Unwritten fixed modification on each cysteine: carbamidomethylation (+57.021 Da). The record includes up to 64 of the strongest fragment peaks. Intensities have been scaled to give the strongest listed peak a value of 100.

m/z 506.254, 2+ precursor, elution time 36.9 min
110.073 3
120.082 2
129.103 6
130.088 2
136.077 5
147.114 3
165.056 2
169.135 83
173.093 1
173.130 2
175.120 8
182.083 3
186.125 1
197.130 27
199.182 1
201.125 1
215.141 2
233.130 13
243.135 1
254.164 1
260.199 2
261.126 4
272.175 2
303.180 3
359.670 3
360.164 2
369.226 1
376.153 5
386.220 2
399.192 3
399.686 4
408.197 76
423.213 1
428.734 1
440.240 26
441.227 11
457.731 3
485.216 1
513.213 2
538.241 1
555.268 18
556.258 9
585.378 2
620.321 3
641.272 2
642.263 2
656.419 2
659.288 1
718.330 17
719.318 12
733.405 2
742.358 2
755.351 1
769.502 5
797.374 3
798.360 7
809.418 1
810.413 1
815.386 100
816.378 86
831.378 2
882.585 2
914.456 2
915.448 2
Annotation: 175.120 -> y1 | 303.180 -> y2 | 440.240 -> y3 | 555.268 -> y4 | 718.330 -> y5 | 359.670 -> y5 2+ | 815.386 -> y6 | 408.197 -> y6 2+ | 914.456 -> y7 | 457.731 -> y7 2+ | 197.130 -> b2 | 423.213 -> y3-NH3 | 538.241 -> y4-NH3 | 797.374 -> y6-H2O | 798.360 -> y6-NH3 | 399.192 -> y6-H2O 2+ | 399.686 -> y6-NH3 2+ | 169.135 -> a2 | 233.130 -> internal PY-CO | 261.126 -> internal PY | 376.153 -> internal PYD | 513.213 -> internal PYDH | 641.272 -> internal PYDHQ | 110.073 -> Imm-H | 136.077 -> Imm-Y
Putative IDs: {"PVPYDHQR": "confident"}
Modifications: none; Elemental formula: C45H66N14O13; Calculated monoisotopic mass: 1010.4934 Da; Share of listed intensity explained: 69%; Cleavages seen: 7 of 7; Protein match: Platelet-derived growth factor receptor beta (PDGFRB, P09619); Location: 170-177; Taxon: Homo sapiens; Measured neutral mass: 1010.493 Da; Order not fixed by the main ion series: none

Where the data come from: Taxonomy: Homo sapiens. The fragmentation method was HCD.